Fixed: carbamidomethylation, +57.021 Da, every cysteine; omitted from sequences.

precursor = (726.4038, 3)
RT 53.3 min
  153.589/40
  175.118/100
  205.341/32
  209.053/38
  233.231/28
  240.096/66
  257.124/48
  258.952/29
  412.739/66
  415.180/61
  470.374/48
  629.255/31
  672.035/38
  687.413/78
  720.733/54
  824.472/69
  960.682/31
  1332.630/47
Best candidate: QQVVDKIESVNLHGVLKDR, 0.60
Peak annotations:
175.12  y_1
240.10  b_2-NH3
257.12  b_2
412.74  y_7++
687.41  y_6
720.73  parent-NH3+++
824.47  y_7

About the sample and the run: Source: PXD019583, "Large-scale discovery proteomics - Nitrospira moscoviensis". Taxonomy: Nitrospira moscoviensis. Experimental condition: run type: fraction series; strain: M-1; genome: NZ_CP011801.1; material: cells; medium: NOB mineral salts medium with nitrite; setting: membrane bioreactor, steady state; extract: soluble protein fraction, high pH reversed-phase fractionated; fraction: high pH fraction 8. Digestion protease: trypsin. Data acquired on Q Exactive.